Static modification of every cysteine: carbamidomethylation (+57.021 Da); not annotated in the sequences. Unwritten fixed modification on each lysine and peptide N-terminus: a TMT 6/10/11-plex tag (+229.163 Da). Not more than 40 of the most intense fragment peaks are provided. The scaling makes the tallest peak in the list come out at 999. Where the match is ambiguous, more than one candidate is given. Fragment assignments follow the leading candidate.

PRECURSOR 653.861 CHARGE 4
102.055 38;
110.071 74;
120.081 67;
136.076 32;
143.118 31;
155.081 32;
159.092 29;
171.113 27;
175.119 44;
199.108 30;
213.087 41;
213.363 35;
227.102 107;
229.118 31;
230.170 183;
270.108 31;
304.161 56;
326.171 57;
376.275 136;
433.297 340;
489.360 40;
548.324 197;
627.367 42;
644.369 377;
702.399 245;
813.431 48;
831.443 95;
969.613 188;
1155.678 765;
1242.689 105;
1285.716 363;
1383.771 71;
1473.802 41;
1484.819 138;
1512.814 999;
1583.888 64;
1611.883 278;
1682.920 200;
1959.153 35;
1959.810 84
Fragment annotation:
376.275: y1 +K
433.297: y2 +G
548.324: y3 +N(+0.98)
702.399: y5 +GP
831.443: y6 +E
969.613: b5
1155.678: b7 +AD
1383.771: b9 +MP
1512.814: b10 +E
1611.883: b11 +V
1682.920: b12 +A
627.367: y4-H2O
813.431: y6-H2O
1484.819: a10
1583.888: a11
143.118: int VA-CO
155.081: int GP
171.113: int VA
199.108: int PE-CO
213.087: int PN(+0.98)
227.102: int PE
229.118: int LD
270.108: int GPN(+0.98)
326.171: int PEV
102.055: imm(E)
230.170: intact tag
Putative IDs:
  GPKLDADMPEVAVEGPN(+0.98)GK: near certain
Chemical formula: C106[13C]12H193N24[15N]3O36S | Monoisotopic mass: 2611.4136 Da | Intensity explained: 76% | Cleavages seen: 11 of 18 | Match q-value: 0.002 | Organism: Homo sapiens | Observed mass: 2611.415 Da | Stretches of unproven order: G1-D5, A6-D7, M8-P9, G15-P16

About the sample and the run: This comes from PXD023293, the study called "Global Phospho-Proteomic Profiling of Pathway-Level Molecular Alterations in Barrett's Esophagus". The sample is from Homo sapiens. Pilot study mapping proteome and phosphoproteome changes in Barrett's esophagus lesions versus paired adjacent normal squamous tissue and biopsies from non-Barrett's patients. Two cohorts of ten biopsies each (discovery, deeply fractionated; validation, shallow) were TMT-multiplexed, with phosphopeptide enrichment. Recorded for this sample: material: esophageal biopsy; multiplexed: Barrett's esophagus, paired adjacent normal and non-Barrett's control biopsies. Enzymatic digestion was performed using trypsin. Tandem mass spectra were obtained on Q Exactive HF-X. Charge deconvolution was applied to those fragments whose charge was readable.